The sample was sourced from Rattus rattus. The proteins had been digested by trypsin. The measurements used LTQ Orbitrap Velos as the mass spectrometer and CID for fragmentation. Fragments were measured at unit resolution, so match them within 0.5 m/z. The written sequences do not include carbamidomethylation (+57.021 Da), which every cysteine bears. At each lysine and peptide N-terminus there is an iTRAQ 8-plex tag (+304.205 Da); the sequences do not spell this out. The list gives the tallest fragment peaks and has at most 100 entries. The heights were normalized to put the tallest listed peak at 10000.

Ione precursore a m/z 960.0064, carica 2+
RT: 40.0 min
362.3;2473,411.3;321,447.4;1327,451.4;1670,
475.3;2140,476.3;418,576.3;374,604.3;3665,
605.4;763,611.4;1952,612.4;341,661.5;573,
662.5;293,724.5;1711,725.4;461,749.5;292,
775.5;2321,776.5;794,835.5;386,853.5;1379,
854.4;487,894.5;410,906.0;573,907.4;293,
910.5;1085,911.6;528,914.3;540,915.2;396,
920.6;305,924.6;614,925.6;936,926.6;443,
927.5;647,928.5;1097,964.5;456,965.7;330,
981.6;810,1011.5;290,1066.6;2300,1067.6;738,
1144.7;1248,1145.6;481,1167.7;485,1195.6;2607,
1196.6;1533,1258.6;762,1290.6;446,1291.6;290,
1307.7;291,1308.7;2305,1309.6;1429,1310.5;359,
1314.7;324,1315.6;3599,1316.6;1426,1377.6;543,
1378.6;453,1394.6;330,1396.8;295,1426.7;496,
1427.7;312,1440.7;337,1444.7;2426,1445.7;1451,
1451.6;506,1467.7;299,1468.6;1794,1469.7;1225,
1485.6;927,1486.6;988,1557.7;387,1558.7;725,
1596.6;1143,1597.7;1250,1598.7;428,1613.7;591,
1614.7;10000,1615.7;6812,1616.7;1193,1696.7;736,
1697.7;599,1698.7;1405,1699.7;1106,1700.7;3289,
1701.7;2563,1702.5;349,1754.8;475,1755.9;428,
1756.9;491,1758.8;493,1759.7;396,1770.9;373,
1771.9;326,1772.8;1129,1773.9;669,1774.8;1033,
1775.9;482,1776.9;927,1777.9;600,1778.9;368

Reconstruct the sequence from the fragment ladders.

Given a precursor m/z of 960.0064 and a charge of 2+, the neutral mass equals 1917.998 Da.

y ions, from the C-terminus, starting at water plus a proton (19.018):
y1 451.4: +432.4 = K(+304.21)
y2 611.4: +160.0 = C(+57.02)
y3 724.5: +113.1 = L/I
y4 853.5: +129.0 = E
y5 981.6: +128.1 = Q
y6 1144.7: +163.1 = Y
y7 1258.6: +113.9 = N
y8 1315.6: +57.0 = G
y9 1444.7: +129.1 = E
y10 1557.7: +113.0 = L/I
From the end of the y ladder to the whole peptide (MH+): 361.3 = G with the terminal +304.21

The b-ion series, read from the N-terminus, with a start of 1.007 (one proton):
b1 362.3: +361.3 = G with the terminal +304.21
b2 475.3: +113.0 = L/I
b3 604.3: +129.0 = E
b4 661.5: +57.2 = G
b5 775.5: +114.0 = N
b7 1066.6: +291.1 = maybe C(+57.02) + M, or Q + Y; order not shown
b8 1195.6: +129.0 = E
b9 1308.7: +113.1 = L/I
b10 1468.6: +159.9 = C(+57.02)
Step from the final b ion to the whole peptide (MH+ - H2O): 432.4 = K(+304.21)

Match: GIEGNYQELCK, calculated mass 1918.008 Da. Caveat: nothing in these steps tells L from I.

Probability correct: 99%
Fragment ions: b1 = 362.3; a2 = 447.4; y1 = 451.4; b2 = 475.3; b2 isotope = 476.3; a3 = 576.3; b3 = 604.3; b3 isotope = 605.4; y2 = 611.4; y2 isotope = 612.4; b4 = 661.5; b4 isotope = 662.5; y3 = 724.5; y3 isotope = 725.4; b5 = 775.5; b5 isotope = 776.5; y4-H2O = 835.5; y4 = 853.5; y4 isotope = 854.4; a6 = 910.5; b6-H2O = 920.6; y5-NH3 = 964.5; y5-NH3 isotope = 965.7; y5 = 981.6; b7 = 1066.6; b7 isotope = 1067.6; y6 = 1144.7; y6 isotope = 1145.6; b8 = 1195.6; b8 isotope = 1196.6; y7 = 1258.6; b9-H2O = 1290.6; b9 = 1308.7; b9 isotope = 1309.6; y8 = 1315.6; y8 isotope = 1316.6; y9-H2O = 1426.7; a10 = 1440.7; y9 = 1444.7; y9 isotope = 1445.7; b10-NH3 = 1451.6; b10 = 1468.6; b10 isotope = 1469.7; y10 = 1557.7